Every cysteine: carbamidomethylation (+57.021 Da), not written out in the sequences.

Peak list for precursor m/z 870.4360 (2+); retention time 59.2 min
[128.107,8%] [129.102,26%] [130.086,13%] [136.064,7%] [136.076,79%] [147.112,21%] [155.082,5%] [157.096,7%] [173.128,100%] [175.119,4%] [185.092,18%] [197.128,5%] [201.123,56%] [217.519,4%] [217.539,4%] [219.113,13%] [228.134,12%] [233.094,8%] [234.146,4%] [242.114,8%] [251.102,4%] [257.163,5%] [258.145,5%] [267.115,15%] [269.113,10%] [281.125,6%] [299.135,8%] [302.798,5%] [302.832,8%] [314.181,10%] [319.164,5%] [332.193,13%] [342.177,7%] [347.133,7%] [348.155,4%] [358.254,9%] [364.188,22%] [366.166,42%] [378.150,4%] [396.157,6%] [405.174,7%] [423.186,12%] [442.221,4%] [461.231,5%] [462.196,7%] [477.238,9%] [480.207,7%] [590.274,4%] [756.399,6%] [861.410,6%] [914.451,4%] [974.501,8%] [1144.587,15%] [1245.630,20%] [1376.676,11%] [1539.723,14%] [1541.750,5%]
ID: TVYMTGLIRDEEGQK
Confidence in the match: very strong, 99%
Modifications: none
Calculated monoisotopic mass: 1738.8560 Da
Matched intensity: 60%
Bond coverage: 10 of 14
Protein: Valine--tRNA ligase (valS, B4F2M9)
Protein positions: 551-565
Organism: Proteus mirabilis
Neutral mass: 1738.857 Da
Order taken from the database: T1-V2, G6-L7, R9-D10, G13-Q14
Labelled peaks: 129.10: y1-H2O+ | 130.09: y1-NH3+ | 136.08: Imm-Y | 147.11: y1+ | 173.13: a2+ | 201.12: b2+ | 233.09: int(MT) | 258.15: y2-NH3+ | 314.18: y3-H2O+ | 332.19: y3+ | 364.19: b3+ | 396.16: int(YMT) | 461.23: y4+ | 590.27: y5+ | 861.41: y7+ | 974.50: y8+ | 1144.59: y10+ | 1245.63: y11+ | 1376.68: y12+ | 1539.72: y13+

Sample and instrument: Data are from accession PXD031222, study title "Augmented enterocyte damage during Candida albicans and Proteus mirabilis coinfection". The study covers Candida albicans and Proteus mirabilis HI4320. Experimental condition: strain: HI4320; medium: KBM cell culture medium; treatment: none (unconditioned medium); time: 5 h. Protein cleavage by trypsin. The measurements were made on Q Exactive HF.